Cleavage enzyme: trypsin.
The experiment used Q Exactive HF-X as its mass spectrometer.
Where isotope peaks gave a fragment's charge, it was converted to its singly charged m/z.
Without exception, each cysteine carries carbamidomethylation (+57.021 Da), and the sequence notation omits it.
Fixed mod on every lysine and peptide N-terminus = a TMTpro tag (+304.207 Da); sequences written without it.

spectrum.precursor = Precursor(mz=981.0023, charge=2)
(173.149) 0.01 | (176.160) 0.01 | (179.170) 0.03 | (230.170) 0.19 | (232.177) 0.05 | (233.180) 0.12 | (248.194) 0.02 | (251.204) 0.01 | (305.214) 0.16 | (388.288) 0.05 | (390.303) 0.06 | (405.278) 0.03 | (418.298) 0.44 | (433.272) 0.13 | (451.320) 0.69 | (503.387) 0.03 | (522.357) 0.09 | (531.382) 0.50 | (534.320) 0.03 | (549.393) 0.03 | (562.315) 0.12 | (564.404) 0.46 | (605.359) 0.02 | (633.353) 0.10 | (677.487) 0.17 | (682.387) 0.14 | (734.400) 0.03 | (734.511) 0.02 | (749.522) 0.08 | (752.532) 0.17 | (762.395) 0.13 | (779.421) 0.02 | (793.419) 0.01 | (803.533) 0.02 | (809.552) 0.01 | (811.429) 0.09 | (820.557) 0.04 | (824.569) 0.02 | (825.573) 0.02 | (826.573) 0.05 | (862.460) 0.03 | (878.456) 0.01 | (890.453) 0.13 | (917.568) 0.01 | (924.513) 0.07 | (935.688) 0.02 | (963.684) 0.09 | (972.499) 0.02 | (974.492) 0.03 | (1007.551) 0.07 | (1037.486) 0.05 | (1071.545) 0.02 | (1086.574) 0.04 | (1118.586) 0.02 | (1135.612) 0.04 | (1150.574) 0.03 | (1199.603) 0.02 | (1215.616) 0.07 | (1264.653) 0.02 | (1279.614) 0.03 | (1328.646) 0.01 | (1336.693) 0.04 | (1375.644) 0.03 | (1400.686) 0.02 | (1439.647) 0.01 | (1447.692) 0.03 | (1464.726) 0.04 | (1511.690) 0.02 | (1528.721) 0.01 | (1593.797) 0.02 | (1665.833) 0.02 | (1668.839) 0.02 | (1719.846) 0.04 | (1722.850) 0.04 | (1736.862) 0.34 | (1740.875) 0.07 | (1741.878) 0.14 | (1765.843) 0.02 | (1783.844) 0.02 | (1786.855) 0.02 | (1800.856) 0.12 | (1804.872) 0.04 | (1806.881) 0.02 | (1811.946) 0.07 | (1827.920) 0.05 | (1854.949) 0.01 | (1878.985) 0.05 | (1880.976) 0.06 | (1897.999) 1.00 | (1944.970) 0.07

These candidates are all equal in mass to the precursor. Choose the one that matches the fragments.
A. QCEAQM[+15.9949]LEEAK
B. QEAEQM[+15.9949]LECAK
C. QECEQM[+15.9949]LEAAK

Answer: B
Number of matched b and y ions: 5 for A, 18 for B and 6 for C.

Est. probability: 0.99
Identified fragments: y(1) (451.320) | y(2) (522.357) | y(3) (682.387) | y(4) (811.429) | y(5) (924.513) | y(6) (1071.545) | y(7) (1199.603) | y(8) (1328.646) | y(10) (1528.721) | b(1) (433.272) | b(2) (562.315) | b(3) (633.353) | b(4) (762.395) | b(5) (890.453) | b(6) (1037.486) | b(7) (1150.574) | b(8) (1279.614) | b(9) (1439.647) | y(4)-H2O (793.419) | y(6)-CH4SO (1007.551) | y(7)-CH4SO (1135.612) | y(8)-CH4SO (1264.653) | y(10)-CH4SO (1464.726) | y(10)-NH3 (1511.690) | b(7)-CH4SO (1086.574) | b(8)-CH4SO (1215.616) | b(9)-CH4SO (1375.644) | a(1) (405.278) | a(2) (534.320) | a(3) (605.359) | a(4) (734.400) | a(5) (862.460) | whole tag (305.214)